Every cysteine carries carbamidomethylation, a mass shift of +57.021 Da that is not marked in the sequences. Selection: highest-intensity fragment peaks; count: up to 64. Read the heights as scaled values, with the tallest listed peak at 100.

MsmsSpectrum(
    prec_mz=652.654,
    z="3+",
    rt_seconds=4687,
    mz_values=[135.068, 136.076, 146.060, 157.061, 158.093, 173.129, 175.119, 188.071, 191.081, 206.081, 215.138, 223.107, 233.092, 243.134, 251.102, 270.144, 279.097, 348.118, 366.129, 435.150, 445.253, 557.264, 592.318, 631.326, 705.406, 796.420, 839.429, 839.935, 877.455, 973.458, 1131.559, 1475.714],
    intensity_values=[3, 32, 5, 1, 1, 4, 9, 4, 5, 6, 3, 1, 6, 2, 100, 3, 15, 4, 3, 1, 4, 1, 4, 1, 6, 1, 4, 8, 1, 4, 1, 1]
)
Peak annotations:
- y1, 175.119
- y4, 445.253
- y5, 592.318
- y6, 705.406
- y8, 877.455
- y11 2+, 631.326
- y15 2+, 839.429
- b2, 279.097
- b3, 366.129
- y1-NH3, 158.093
- y10-NH3, 1131.559
- b3-H2O, 348.118
- b4-H2O, 435.150
- a2, 251.102
- internal LE-CO, 215.138
- internal LE, 243.134
- immonium Y, 136.076
Peptide candidates:
- DYSSLEIDRGDLFGNVR 99%
Mods: none
Formula: C84H130N24O30
Calculated mass: 1954.9385 Da
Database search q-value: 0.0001
Observed mass: 1954.940 Da

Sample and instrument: The sample derives from Microbacterium sp. The sample: strain: HG3. Digestion enzyme: trypsin. Which instrument? Q Exactive HF.